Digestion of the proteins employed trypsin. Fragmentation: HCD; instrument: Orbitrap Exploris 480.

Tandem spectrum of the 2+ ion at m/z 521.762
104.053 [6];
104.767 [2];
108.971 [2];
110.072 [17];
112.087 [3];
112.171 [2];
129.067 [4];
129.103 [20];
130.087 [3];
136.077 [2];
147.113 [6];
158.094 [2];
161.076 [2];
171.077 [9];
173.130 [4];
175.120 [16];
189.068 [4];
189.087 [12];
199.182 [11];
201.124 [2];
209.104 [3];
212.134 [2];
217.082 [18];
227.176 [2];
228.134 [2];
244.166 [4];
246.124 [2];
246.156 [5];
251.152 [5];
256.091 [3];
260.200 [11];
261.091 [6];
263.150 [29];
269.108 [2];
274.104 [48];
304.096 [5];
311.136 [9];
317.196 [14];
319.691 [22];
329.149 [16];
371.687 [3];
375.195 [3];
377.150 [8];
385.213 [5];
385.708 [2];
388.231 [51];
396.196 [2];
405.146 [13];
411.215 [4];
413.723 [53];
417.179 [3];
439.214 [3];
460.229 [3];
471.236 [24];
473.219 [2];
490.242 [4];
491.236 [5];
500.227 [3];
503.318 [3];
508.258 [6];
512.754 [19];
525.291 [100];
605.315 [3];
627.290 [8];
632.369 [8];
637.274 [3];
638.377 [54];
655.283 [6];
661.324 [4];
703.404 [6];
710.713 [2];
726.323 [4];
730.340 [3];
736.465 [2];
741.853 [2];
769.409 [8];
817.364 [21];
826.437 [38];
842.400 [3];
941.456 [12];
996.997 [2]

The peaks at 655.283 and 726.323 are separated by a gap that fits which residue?
Gap: 71.040 | Match: alanine (A) | Residue mass: 71.037

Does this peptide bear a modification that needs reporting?
Nope.

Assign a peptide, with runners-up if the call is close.
TDGMLHAAAR
Estimated confidence: 99%

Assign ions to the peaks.
175.12 [y1]; 246.16 [y2]; 317.20 [y3]; 388.23 [y4]; 525.29 [y5]; 263.15 [y5++]; 638.38 [y6]; 319.69 [y6++]; 769.41 [y7]; 385.21 [y7++]; 826.44 [y8]; 413.72 [y8++]; 941.46 [y9]; 471.24 [y9++]; 217.08 [b2]; 274.10 [b3]; 405.15 [b4]; 655.28 [b6]; 726.32 [b7]; 158.09 [y1-NH3]; 508.26 [y5-NH3]; 256.09 [b3-H2O]; 637.27 [b6-H2O]; 189.09 [a2]; 377.15 [a4]; 627.29 [a6]; 512.75 [precursor-H2O++]; 161.08 [int GM-CO]; 189.07 [int GM]; 209.10 [int HA]; 251.15 [int LH]; 304.10 [int DGM]; 417.18 [int DGML]; 439.21 [int GMLH]; 104.05 [M immonium]; 110.07 [H immonium]; 112.09 [R-NH3 immonium]

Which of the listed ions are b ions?
b2, b3, b4, b6 and b7.